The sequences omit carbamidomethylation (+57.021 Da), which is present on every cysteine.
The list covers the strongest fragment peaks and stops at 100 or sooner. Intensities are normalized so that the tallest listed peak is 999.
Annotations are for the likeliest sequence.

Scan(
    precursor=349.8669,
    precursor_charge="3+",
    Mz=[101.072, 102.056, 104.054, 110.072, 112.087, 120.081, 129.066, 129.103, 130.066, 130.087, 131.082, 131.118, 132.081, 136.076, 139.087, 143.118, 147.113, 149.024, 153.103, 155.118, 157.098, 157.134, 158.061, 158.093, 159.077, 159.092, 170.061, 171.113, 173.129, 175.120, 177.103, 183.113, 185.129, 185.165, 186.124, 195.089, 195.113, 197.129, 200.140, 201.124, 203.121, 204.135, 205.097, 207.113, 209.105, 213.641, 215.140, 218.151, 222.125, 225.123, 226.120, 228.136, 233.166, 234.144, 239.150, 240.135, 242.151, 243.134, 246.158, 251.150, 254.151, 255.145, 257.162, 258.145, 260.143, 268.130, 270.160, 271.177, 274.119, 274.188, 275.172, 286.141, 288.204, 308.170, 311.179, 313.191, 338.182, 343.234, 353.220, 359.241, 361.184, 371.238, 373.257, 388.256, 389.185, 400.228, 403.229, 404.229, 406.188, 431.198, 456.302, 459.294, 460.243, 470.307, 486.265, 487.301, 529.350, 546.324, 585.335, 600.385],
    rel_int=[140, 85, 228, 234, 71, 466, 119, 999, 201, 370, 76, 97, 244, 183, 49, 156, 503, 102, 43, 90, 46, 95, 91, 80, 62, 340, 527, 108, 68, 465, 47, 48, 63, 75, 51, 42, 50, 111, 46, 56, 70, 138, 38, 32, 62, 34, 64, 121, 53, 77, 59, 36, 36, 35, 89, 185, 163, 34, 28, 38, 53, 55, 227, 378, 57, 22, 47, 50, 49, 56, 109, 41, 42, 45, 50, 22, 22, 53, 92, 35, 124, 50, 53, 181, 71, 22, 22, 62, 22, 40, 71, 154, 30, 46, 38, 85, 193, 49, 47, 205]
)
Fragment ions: 147.11 (y1) | 275.17 (y2) | 388.26 (y3) | 459.29 (y4) | 546.32 (y5) | 260.14 (b2) | 389.19 (b3) | 129.10 (y1-18) | 130.09 (y1-17) | 257.16 (y2-18) | 258.15 (y2-17) | 101.07 (imm. Q) | 102.06 (imm. E) | 104.05 (imm. M)
Match: MKELSALQK [99%]
Modified residues: none; Elemental formula: C45H82N12O14S; Monoisotopic mass: 1046.5794 Da; Bonds covered: 7 of 8; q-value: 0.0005; From protein: Phosducin family protein (NCU00617, Q7SI34); Order taken from the database: M1-K2

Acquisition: Sampled organism(s): Neurospora crassa. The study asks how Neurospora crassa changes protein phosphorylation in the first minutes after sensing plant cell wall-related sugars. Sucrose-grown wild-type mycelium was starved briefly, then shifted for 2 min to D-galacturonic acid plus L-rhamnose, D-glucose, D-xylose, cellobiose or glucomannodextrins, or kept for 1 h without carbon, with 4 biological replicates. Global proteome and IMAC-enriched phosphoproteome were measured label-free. Conditions of this sample: strain: FGSC 2489; genotype: wild type; medium: Vogel's salts, pre-grown on 2% sucrose; treatment: D-xylose; dose: 2 mM; time: 2 minute. Proteins were subjected to digestion with trypsin. Spectra from Q Exactive.